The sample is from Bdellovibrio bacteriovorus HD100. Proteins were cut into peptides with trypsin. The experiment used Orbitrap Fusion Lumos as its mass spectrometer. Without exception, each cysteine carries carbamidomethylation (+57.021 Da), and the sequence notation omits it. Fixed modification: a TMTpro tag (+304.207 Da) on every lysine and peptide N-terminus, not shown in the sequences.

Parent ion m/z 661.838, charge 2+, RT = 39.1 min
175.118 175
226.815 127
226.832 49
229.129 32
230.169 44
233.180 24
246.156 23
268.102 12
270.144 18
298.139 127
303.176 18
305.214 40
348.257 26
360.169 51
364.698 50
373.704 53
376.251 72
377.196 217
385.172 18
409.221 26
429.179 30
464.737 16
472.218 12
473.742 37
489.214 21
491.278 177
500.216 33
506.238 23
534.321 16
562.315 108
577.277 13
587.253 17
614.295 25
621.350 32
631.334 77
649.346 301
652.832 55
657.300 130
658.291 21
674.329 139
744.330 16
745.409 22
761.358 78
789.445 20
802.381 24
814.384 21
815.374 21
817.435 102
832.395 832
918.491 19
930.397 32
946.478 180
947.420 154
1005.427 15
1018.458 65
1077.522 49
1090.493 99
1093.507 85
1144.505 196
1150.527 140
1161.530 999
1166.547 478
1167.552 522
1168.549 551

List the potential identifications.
{"ADASPAEMAR": "99%"}

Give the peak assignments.
175.118: y1, 246.156: y2, 377.196: y3, 506.238: y4, 577.277: y5, 674.329: y6, 761.358: y7, 832.395: y8, 947.420: y9, 376.251: b1, 491.278: b2, 562.315: b3, 649.346: b4, 817.435: b6, 946.478: b7, 1077.522: b8, 229.129: y2-17, 360.169: y3-17, 489.214: y4-17, 657.300: y6-17, 744.330: y7-17, 814.384: y8-18, 815.374: y8-17, 930.397: y9-17, 631.334: b4-18, 348.257: a1, 534.321: a3, 621.350: a4, 789.445: a6, 652.832: precursor-18^2, 298.139: internal PAE, 385.172: internal SPAE, 429.179: internal PAEM, 500.216: internal PAEMA, 305.214: cleaved tag

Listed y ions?
y1, y2, y3, y4, y5, y6, y7, y8 and y9.

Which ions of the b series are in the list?
b1, b2, b3, b4, b6, b7 and b8.

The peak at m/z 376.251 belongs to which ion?
The peak at m/z 376.251 is the ion b1, which here means the first residue (A), charge 1+.